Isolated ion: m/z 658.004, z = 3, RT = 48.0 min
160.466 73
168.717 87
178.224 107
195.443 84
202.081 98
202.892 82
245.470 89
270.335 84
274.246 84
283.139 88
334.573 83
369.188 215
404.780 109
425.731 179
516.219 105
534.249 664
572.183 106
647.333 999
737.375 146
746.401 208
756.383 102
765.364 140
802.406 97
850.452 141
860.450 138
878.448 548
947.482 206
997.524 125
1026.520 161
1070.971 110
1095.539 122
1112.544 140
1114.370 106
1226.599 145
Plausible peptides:
#1 FAERNFLFSNVIGENSK [probable, 90%]
Theoretical neutral mass: 1970.9850 Da; Matched intensity: 57%; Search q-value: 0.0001; From protein: UPF0182 protein MSMEG_1959/MSMEI_1915 (MSMEG_1959, A0QTT7); Measured neutral mass: 1970.990 Da
Ion assignments:
202.08: internal-SN
534.25: y5
647.33: y6
746.40: y7
765.36: b6
850.45: a7
860.45: y8
878.45: b7
947.48: y9
1112.54: b9
1226.60: b10

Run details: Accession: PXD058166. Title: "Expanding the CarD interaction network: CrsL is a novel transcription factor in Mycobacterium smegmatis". Organism(s): Mycolicibacterium smegmatis. Experimental condition: material: cells; genotype: ApeB-FLAG; treatment: anhydrotetracycline induction; dose: 10 ng/mL anhydrotetracycline; time: stationary phase (24 h); medium: Middlebrook 7H9 with 0.2% glycerol and 0.05% Tween 80; extract: anti-FLAG immunoprecipitation eluate. Digestion enzyme: trypsin. Instrument used: Orbitrap Fusion Lumos. Fragmentation used: HCD.